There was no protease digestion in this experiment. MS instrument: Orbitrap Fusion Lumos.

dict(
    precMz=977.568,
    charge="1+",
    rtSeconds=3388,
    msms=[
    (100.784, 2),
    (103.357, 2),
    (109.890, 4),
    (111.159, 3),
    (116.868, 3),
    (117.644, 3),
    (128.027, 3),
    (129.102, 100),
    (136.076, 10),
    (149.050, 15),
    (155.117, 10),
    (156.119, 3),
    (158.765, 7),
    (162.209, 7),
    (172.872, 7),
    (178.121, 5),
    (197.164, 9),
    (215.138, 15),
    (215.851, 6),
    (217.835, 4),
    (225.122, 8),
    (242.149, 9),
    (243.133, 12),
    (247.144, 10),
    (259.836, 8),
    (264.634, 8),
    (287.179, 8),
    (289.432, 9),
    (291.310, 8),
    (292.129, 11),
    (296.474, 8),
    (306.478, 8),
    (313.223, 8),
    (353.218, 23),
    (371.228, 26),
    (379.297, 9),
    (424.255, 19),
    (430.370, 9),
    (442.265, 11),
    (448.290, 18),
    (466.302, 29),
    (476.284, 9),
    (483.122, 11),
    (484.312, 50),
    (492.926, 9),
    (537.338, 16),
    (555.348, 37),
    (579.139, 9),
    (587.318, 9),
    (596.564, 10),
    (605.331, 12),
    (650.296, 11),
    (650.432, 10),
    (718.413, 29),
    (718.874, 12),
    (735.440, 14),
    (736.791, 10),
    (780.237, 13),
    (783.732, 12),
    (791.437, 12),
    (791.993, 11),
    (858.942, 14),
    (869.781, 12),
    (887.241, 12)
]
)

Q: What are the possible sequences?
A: ELKIAYQL (confidence 0.99)

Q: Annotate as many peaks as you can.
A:
- b4, 484.312
- b5, 555.348
- b6, 718.413
- b4-H2O, 466.302
- b3, 371.228
- b5-H2O, 537.338
- a2, 215.138
- y6, 735.440
- b2, 243.133
- immonium Y, 136.076
- internal KIAY, 476.284
- y2-H2O, 242.149
- internal KIA, 313.223

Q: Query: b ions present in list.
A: b2, b3, b4, b5 and b6.

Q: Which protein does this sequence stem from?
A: Coatomer subunit beta' (COPB2, P35606), residues 653 to 660.

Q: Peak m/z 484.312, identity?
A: The identity of the m/z 484.312 peak is b4: the first 4 residues (ELKI), charge 1+.

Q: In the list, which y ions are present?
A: y6.